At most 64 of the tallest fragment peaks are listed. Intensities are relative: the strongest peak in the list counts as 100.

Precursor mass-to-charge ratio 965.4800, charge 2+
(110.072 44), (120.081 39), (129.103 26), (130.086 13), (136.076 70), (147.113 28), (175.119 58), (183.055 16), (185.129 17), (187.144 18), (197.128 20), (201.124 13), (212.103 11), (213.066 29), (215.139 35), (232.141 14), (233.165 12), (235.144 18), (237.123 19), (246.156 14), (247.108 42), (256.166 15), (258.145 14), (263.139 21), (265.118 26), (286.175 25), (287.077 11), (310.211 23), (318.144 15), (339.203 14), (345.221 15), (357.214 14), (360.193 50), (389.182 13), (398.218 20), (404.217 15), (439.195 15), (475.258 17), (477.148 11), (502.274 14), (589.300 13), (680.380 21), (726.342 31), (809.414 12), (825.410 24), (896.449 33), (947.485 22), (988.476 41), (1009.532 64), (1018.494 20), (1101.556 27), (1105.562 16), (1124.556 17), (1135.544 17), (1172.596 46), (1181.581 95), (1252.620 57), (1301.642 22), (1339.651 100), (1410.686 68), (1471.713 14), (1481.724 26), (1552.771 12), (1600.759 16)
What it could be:
* YTLAAASAGDLSETSFVAR 0.99
Modified residues: none | Chemical formula: C84H132N22O30 | Calculated mass: 1928.9480 Da | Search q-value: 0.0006 | Precursor neutral mass: 1928.945 Da | Residues the ladder does not order: Y1-T2, E13-F16
What each peak is: y1 = 175.119, y2 = 246.156, y3 = 345.221, y7 = 809.414, y8 = 896.449, y9 = 1009.532, y10 = 1124.556, y11 = 1181.581, y12 = 1252.620, y13 = 1339.651, y14 = 1410.686, y15 = 1481.724, y16 = 1552.771, b2 = 265.118, b2-H2O = 247.108, b3-H2O = 360.193, a2 = 237.123, internal-LA = 185.129, internal-TL-CO = 187.144, internal-TL-H2O = 197.128, internal-LS = 201.124, internal-TL = 215.139, internal-LAA = 256.166, internal-TLA = 286.175, internal-TLAA = 357.214, Imm-F = 120.081, Imm-Y = 136.076

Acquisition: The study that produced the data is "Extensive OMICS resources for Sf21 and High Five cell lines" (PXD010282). Organisms in this study: Spodoptera frugiperda and Trichoplusia ni. Experimental condition: strain: Sf21; material: cells; extract: tryptic peptides, high pH reversed-phase prefractionated; method: MaxQuant Andromeda peak list, HCD FTMS. The peptides come from proteins digested with trypsin. The software merged each recognised isotope cluster into one peak at charge 1.